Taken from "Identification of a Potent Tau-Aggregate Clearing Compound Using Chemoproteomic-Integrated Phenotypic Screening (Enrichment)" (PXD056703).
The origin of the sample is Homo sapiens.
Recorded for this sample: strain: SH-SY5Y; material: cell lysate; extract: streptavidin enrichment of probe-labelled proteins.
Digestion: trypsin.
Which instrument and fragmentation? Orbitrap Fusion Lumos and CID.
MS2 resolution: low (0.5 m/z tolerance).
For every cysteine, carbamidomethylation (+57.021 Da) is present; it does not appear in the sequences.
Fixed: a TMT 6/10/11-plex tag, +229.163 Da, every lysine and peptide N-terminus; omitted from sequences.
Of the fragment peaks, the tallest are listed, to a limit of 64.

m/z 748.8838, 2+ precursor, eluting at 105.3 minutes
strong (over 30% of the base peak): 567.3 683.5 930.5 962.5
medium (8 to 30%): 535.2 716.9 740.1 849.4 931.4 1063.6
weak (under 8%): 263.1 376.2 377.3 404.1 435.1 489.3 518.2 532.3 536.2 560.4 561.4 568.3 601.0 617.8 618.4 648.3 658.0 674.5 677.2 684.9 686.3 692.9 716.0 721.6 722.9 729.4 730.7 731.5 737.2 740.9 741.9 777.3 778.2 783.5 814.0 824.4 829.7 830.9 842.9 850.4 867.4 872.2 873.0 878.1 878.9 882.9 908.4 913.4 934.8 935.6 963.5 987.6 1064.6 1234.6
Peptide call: SSYPGQITGNMI
Certainty: high
Modified residues: only the fixed ones
Molecular formula: C62[13C]4H106N15[15N]O21S
Mass error: -0.9 ppm
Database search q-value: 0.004
Protein: Trypsin (P00761)
Protein's organism: Sus scrofa
Residues the ladder does not order: S1-S2, P4-Q6, G9-N10, M11-I12
What each peak is: y2 (263.1), y5 (535.2), y6 (648.3), y9 (930.5), b2 (404.1), b3 (567.3), b6 (849.4), b7 (962.5), b8 (1063.6), b10 (1234.6), y9-NH3 (913.4), a2 (376.2), parent-H2O^2+ (740.1), y5 M+1 (536.2), b3 M+1 (568.3), b6 M+1 (850.4), y9 M+1 (931.4), b7 M+1 (963.5), b8 M+1 (1064.6)